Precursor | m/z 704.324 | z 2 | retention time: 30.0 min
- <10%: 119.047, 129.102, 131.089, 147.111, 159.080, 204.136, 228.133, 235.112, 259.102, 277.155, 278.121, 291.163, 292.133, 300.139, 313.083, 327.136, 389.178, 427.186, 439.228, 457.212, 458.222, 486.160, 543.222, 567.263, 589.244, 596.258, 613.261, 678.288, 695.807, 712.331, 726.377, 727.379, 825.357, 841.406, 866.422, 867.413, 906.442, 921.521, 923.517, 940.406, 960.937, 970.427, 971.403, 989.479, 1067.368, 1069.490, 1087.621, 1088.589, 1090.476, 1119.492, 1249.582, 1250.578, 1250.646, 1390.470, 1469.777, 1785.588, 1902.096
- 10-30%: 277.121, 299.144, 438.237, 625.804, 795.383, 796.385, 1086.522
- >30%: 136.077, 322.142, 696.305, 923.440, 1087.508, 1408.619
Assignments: y1+ at 147.11; y2+ at 204.14; y3+ at 291.16; y4+ at 438.24; y7+ at 795.38; y8+ at 866.42; y9+ at 923.44; y10+ at 1086.52; y11+ at 1249.58; b3+ at 322.14; b6+ at 613.26; b7+ at 712.33; b9+ at 970.43; y1-H2O+ at 129.10; y10-NH3+ at 1069.49; prec-NH3++ at 695.81; internal-GAV at 228.13; internal-EF at 277.12; internal-YY at 327.14; imm(Y) at 136.08
First choice: SAYYGAVEEFSGK
Conf.: 99%
Alternatives: nothing close
PTMs: none
Share of listed intensity explained: 46%
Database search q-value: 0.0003
Neutral mass: 1406.633 Da

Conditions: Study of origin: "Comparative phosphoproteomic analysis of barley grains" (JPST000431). The study asks how abscisic acid signalling through protein phosphorylation changes during after-ripening, when barley seed dormancy is lost. Phosphoproteomes of embryos from barley grains were compared. Sample details: organism: Hordeum vulgare; material: seed embryo; extract: phosphopeptide enrichment (HAMMOC). The proteins were cleaved with trypsin. Mass spectrometer: TripleTOF 5600.